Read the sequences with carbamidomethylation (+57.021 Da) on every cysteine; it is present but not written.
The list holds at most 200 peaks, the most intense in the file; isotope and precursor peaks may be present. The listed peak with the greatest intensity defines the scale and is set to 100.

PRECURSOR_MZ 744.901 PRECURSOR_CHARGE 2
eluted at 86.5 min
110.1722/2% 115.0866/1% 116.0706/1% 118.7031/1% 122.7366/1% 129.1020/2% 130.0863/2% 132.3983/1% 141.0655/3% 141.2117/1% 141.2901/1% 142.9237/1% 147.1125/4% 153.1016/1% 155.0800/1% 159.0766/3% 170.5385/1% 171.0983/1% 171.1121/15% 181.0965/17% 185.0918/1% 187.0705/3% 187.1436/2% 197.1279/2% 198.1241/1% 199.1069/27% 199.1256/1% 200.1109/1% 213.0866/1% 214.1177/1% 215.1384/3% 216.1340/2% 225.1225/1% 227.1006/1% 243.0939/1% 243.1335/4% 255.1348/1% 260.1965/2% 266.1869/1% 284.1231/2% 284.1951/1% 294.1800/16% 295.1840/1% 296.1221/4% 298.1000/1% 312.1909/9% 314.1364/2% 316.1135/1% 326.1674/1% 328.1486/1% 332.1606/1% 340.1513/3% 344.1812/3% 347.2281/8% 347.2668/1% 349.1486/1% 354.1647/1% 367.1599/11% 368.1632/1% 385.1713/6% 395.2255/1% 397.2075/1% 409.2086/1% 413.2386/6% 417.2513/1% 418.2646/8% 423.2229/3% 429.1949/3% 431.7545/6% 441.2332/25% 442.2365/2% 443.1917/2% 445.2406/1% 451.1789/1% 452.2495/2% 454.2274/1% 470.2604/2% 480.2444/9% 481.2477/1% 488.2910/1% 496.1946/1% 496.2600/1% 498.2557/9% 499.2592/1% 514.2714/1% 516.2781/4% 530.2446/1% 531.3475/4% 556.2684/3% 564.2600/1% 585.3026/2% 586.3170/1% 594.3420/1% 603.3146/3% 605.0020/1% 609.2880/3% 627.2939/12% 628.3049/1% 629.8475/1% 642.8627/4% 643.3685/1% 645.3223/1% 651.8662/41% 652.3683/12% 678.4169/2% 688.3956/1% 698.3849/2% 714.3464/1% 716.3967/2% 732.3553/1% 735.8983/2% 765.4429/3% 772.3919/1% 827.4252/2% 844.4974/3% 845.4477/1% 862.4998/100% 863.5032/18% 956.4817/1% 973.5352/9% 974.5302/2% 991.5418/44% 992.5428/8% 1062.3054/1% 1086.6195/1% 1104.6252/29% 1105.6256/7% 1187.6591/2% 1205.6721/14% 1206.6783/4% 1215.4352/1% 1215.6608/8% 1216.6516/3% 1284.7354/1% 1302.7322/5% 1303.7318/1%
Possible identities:
* ADPTLEPSFLASLK, firm, 99%
Modifications: none; Matched intensity: 86%; Backbone bonds with an ion: 12 of 13; Protein: Peroxidase (AXG93_2956s1350, A0A176WD29); Stretches of unproven order: A1-D2
Ions assigned:
| m/z | ion |
|---|---|
| 862.4998 | y(8) |
| 991.5418 | y(9) |
| 651.8662 | y(12)++ |
| 1104.6252 | y(10) |
| 199.1069 | PT internal |
| 441.2332 | PTLE internal |
| 863.5032 | y(8) 13C |
| 181.0965 | PT-H2O internal |
| 294.1800 | PTL-H2O internal |
| 171.1121 | PT-CO internal |
| 1205.6721 | y(11) |
| 627.2939 | b(6) |
| 652.3683 | y(12)++ 13C |
| 367.1599 | b(4)-H2O |
| 480.2444 | b(5)-H2O |
| 973.5352 | y(9)-H2O |
| 498.2557 | b(5) |
| 312.1909 | PTL internal |
| 418.2646 | y(4) |
| 992.5428 | y(9) 13C |
| 347.2281 | y(3) |
| 1105.6256 | y(10) 13C |
| 385.1713 | b(4) |
| 431.7545 | y(8)++ |
| 1302.7322 | y(12) |
| 516.2781 | PSFLA internal |
| 243.1335 | LE internal |
| 642.8627 | y(12)-H2O++ |
| 147.1125 | y(1) |
| 296.1221 | DPT-H2O internal |
| 531.3475 | y(5) |
| 1206.6783 | y(11) 13C |
| 765.4429 | y(7) |
| 187.0705 | b(2) |
| 215.1384 | TL internal |
| 159.0766 | a(2) |
| 844.4974 | y(8)-H2O |
| 603.3146 | PSFLAS internal |
| 344.1812 | TLE internal |
| 609.2880 | b(6)-H2O |
| 678.4169 | y(6) |
| 284.1231 | b(3) |
| 187.1436 | TL-CO internal |
| 129.1020 | y(1)-H2O |
| 442.2365 | PTLE internal 13C |
| 974.5302 | y(9)-H2O 13C |
| 470.2604 | a(5) |
| 1187.6591 | y(11)-H2O |
| 314.1364 | DPT internal |
| 197.1279 | TL-H2O internal |
| 260.1965 | y(2) |
| 735.8983 | precursor-H2O++ |
| 130.0863 | y(1)-NH3 |
| 332.1606 | PSF internal |
| 225.1225 | LE-H2O internal |
| 445.2406 | PSFL internal |
| 368.1632 | b(4)-H2O 13C |
| 200.1109 | PT internal 13C |
| 295.1840 | PTL-H2O internal 13C |
| 1086.6195 | y(10)-H2O |
| 481.2477 | b(5)-H2O 13C |
| 1303.7318 | y(12) 13C |
| 185.0918 | PS internal |
| 326.1674 | TLE-H2O internal |
| 643.3685 | y(12)-H2O++ 13C |
| 213.0866 | DP internal |
| 499.2592 | b(5) 13C |
| 227.1006 | EP internal |

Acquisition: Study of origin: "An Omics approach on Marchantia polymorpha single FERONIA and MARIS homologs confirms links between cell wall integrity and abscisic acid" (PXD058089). The sample was sourced from Marchantia polymorpha. Recorded for this sample: run type: fraction series; material: thallus with rhizoids; pooled conditions: Tak-1, Tak-2, Mpfer-1, Mpmri-1; extract: strong cation exchange fractionation; fraction: SCX fraction 5. Digest: trypsin. MS2 spectra: HCD, acquired on Q Exactive Plus.